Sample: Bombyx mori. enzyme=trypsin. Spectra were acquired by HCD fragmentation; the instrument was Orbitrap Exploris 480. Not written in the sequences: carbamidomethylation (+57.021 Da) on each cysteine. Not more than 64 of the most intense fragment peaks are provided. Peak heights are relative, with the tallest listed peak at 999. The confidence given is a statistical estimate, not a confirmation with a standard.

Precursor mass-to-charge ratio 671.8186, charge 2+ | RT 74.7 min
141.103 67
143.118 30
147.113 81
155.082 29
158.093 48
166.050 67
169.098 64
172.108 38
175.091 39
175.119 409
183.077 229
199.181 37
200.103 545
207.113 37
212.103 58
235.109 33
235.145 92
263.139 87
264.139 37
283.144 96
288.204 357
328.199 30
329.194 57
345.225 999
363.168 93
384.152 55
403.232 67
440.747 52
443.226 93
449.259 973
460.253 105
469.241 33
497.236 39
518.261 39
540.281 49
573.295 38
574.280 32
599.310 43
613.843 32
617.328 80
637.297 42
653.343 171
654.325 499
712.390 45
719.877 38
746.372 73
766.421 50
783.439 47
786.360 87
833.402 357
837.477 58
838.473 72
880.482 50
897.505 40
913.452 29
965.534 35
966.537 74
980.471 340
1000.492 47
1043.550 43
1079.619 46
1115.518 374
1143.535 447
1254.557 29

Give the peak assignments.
{"175.119": "y1", "288.204": "y2", "403.232": "y3", "518.261": "y4", "617.328": "y5", "746.372": "y6", "833.402": "y7", "980.471": "y8", "1143.535": "y9", "200.103": "b2", "363.168": "b3", "158.093": "y1-NH3", "1254.557": "y10-NH3", "183.077": "b2-NH3", "172.108": "a2"}

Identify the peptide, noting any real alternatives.
AQYFSEVN(+0.98)DLR
Match confidence: almost certain, 99%